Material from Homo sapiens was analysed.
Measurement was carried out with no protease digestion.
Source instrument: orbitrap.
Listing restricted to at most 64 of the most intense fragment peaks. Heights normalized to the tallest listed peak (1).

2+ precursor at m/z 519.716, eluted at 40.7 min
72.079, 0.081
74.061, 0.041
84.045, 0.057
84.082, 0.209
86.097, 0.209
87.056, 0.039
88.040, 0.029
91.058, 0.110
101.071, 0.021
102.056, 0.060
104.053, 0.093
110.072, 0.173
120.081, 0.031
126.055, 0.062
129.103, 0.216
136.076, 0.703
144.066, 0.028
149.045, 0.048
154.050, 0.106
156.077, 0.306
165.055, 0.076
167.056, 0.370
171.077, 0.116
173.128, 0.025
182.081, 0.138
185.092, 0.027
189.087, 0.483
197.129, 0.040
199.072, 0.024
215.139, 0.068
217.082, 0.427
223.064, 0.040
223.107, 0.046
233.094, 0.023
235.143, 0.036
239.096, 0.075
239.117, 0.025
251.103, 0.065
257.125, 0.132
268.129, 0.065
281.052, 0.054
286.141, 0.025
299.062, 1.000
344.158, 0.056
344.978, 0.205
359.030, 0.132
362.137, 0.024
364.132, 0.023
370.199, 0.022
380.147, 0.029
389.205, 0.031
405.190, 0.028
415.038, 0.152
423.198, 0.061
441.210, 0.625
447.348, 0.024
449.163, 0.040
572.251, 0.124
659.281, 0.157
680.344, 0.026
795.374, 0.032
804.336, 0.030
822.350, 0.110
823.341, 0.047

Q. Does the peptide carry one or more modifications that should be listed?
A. No, there is none to report.

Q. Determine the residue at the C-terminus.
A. Histidine (H).

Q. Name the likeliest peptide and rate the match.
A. SEYSMPSTH, 0.99

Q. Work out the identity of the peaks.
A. 74.061 -> T immonium, 84.045 -> E-H2O immonium, 102.056 -> E immonium, 104.053 -> M immonium, 110.072 -> H immonium, 136.076 -> Y immonium, 156.077 -> y1+, 185.092 -> int(PS), 189.087 -> a2+, 199.072 -> b2-H2O+, 217.082 -> b2+, 223.107 -> int(YS-CO), 233.094 -> int(YS-H2O), 239.117 -> y2-H2O+, 251.103 -> int(YS), 257.125 -> y2+, 268.129 -> int(PST-H2O), 286.141 -> int(PST), 344.158 -> y3+, 362.137 -> b3-H2O+, 380.147 -> b3+, 423.198 -> y4-H2O+, 441.210 -> y4+, 449.163 -> b4-H2O+, 572.251 -> y5+, 659.281 -> y6+, 804.336 -> y7-H2O+, 822.350 -> y7+

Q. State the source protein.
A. Sphingosine-1-phosphate phosphatase 1 (SGPP1, Q9BX95), residues 200 to 208.

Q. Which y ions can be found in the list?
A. y1, y2, y3, y4, y5, y6 and y7.